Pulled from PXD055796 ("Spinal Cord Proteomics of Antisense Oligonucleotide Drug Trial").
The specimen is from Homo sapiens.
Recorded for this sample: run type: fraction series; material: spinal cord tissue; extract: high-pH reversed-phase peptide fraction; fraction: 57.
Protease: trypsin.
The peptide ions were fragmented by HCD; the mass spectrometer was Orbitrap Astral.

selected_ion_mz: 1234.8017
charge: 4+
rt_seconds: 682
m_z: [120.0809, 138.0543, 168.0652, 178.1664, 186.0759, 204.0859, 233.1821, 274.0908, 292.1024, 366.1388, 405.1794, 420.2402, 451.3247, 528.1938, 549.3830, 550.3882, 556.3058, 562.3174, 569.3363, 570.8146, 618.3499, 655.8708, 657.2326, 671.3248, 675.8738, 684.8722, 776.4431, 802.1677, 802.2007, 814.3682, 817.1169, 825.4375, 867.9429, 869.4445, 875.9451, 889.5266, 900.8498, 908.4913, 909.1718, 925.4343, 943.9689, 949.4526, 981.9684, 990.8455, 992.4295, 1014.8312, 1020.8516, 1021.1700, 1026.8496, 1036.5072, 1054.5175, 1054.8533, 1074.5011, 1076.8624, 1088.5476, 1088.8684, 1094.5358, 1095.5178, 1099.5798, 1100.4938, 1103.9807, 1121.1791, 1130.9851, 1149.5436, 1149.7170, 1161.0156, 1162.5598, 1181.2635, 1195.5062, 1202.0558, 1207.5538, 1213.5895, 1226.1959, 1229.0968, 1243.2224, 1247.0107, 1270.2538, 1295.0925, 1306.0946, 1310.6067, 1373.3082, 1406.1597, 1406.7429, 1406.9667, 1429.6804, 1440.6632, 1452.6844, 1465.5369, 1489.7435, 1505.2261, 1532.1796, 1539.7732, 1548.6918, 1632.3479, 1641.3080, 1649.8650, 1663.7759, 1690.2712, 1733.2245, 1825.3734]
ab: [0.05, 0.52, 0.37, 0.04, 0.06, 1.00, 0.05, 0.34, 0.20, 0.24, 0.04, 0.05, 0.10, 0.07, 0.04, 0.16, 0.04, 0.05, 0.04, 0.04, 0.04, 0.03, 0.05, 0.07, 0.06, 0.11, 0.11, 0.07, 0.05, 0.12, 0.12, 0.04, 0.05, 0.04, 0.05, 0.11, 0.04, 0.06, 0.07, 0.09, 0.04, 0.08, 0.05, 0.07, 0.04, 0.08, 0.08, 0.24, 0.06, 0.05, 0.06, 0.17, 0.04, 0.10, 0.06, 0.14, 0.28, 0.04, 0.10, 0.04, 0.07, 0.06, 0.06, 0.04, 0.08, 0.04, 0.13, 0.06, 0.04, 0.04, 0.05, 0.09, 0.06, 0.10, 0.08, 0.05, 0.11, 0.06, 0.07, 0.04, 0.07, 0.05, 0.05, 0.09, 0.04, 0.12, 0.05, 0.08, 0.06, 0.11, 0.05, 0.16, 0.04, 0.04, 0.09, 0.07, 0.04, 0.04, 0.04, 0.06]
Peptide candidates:
1) (tmtpro)-DGSIVIHNLDYSDN(HexNAc3Hex5Fuc1NeuAc1)GTFTC(cam)DVK(tmtpro) selected as M+1 (prob. 90%)
Modified residues: a TMTpro tag on the N-terminus, an N-glycan of composition HexNAc3Hex5Fuc1NeuAc1 on N14, carbamidomethylation on C19 and a TMTpro tag on K22
Monoisotopic mass: 4934.1817 Da
Bonds covered: 9 of 21
Protein: Myelin protein P0 (MPZ, P25189)
Protein positions: 109-130
Protein's organism: Homo sapiens
Observed mass: 4935.178 Da (M+1 peak)
Labelled peaks:
451.3247: y1
550.3882: y2
825.4375: y4
1095.5178: y16 2+
420.2402: b1
776.4431: b5
889.5266: b6
570.8146: b8 2+
684.8722: b10 2+
1207.5538: b19 2+
908.4913: y5-H2O
562.3174: b8-NH3 2+
618.3499: b9-H2O 2+
675.8738: b10-H2O 2+
943.9689: b15-H2O 2+
1306.0946: b21-NH3 2+
138.0543: ox HexNAc fragment
168.0652: ox HexNAc-2H2O
186.0759: ox HexNAc-H2O
204.0859: ox HexNAc
274.0908: ox NeuAc-H2O
292.1024: ox NeuAc
366.1388: ox HexHexNAc
528.1938: ox Hex2HexNAc
657.2326: ox HexHexNAcNeuAc
1026.8496: Y0 3+
1094.5358: Y1 3+
1270.2538: Y4 3+
1539.7732: Y0 2+
1641.3080: Y1 2+
120.0809: imm F